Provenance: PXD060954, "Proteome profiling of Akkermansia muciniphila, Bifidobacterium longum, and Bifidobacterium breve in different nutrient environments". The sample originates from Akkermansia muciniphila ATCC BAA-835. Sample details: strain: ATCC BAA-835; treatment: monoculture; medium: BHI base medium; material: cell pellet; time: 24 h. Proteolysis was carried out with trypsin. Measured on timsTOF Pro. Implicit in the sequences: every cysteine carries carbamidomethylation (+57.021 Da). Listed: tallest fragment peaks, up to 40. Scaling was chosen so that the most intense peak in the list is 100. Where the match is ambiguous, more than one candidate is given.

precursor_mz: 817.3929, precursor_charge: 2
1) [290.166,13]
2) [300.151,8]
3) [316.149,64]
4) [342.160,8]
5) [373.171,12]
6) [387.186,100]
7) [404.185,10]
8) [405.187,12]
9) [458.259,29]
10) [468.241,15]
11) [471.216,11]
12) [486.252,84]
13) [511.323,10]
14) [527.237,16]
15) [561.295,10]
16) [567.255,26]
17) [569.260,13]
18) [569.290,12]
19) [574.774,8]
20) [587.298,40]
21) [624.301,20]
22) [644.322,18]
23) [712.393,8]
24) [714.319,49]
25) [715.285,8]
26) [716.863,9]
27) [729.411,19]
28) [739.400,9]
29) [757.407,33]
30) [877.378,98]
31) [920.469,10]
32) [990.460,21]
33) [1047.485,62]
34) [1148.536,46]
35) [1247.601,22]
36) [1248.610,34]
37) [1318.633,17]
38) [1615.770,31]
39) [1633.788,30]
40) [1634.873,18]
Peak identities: 300.151: internal DIA, 316.149: b3, 387.186: b4, 404.185: y3, 458.259: a5, 468.241: b5-H2O, 486.252: b5, 567.255: y4, 569.290: b6-H2O, 574.774: y9++, 587.298: b6, 624.301: y10++, 644.322: b7, 714.319: y5, 729.411: a8, 739.400: b8-H2O, 757.407: b8, 877.378: y6, 920.469: b9, 990.460: y7, 1047.485: y8, 1148.536: y9, 1247.601: y10, 1318.633: y11, 1633.788: p
Peptide candidates: {"SDIAVTGLYFYDNR": 0.99}
Modifications: none | Elemental formula: C74H108N18O24 | Monoisotopic mass: 1632.7784 Da | Matched intensity: 80% | Protein: Glucose-1-phosphate thymidylyltransferase (Amuc_0208, B2UMA3) | Residues: 166-179